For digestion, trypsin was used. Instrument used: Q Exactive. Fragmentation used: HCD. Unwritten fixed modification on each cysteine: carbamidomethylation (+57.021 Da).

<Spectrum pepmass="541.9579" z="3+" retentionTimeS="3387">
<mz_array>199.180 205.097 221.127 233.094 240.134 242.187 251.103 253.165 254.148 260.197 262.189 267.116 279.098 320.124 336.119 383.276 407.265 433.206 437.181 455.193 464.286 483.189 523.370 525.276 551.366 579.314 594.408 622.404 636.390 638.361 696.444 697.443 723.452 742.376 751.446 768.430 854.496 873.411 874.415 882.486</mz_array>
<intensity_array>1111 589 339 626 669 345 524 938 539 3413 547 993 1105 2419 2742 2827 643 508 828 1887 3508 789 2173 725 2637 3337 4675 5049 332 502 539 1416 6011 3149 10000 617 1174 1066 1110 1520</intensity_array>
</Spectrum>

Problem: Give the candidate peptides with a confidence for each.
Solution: LLRPAAEMYDGFLK
Match confidence: near certain
Runners-up: -

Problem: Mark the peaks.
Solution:
199.18 a2
205.10 internal-GF
240.13 internal-PAA
242.19 y2-H2O
251.10 internal-YD-CO
260.20 y2
279.10 internal-YD
320.12 internal-DGF
336.12 internal-YDG
383.28 b3
407.27 y3
433.21 internal-DGFL
464.29 y4
483.19 internal-YDGF
523.37 a5
551.37 b5
579.31 y5
594.41 a6
622.40 b6
723.45 a7
742.38 y6
751.45 b7
854.50 a8
873.41 y7
874.42 y7 M+1
882.49 b8